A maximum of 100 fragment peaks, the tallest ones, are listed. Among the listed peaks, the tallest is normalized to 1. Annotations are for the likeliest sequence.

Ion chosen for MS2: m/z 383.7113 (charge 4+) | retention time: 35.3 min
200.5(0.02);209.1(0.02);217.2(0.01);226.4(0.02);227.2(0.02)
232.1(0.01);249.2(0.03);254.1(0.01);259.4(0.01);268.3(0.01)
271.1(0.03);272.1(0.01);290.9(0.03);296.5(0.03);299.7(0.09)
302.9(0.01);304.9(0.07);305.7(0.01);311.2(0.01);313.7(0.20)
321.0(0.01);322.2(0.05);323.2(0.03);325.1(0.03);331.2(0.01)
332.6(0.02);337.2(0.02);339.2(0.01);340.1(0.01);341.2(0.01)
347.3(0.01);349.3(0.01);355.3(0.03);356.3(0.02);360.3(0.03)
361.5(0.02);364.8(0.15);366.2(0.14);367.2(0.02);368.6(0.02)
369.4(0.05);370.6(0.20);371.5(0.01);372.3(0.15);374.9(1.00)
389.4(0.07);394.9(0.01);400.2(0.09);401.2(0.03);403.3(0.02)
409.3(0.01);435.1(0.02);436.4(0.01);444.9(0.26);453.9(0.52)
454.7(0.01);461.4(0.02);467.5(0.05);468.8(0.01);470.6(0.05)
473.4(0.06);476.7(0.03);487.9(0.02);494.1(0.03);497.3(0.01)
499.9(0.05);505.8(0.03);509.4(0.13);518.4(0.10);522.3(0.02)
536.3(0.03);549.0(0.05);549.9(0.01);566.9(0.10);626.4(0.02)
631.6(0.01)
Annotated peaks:
322.2: y2
536.3: y4
389.4: y6(2+)
453.9: y7(2+)
518.4: y8(2+)
566.9: y9(2+)
271.1: b2
400.2: b3
313.7: b5(2+)
444.9: y7-18(2+)
509.4: y8-18(2+)
372.3: a3 or y9-18(3+)
401.2: b3 M+1
Putative peptide: NREPEEIKTIFR
Confidence: 0.99
Formula: C67H110N20O21
Calculated monoisotopic mass: 1530.8154 Da
Precursor error: +0.4 ppm
Intensity explained: 38%
Bonds covered: 7 of 11
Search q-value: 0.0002

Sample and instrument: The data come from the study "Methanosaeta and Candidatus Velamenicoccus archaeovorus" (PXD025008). Conditions of this sample: run type: fraction series; organism: Methanosaeta and Candidatus Velamenicoccus archaeovorus (enrichment culture); material: cells; medium: methanogenic medium with limonene as carbon source; extract: 10 000 S pellet (10kS cells); fraction: gel slice 01. Protein cleavage by trypsin. Peptides were fragmented with CID and the spectra were recorded on LTQ Orbitrap Velos. MS2 resolution: low (0.5 m/z tolerance).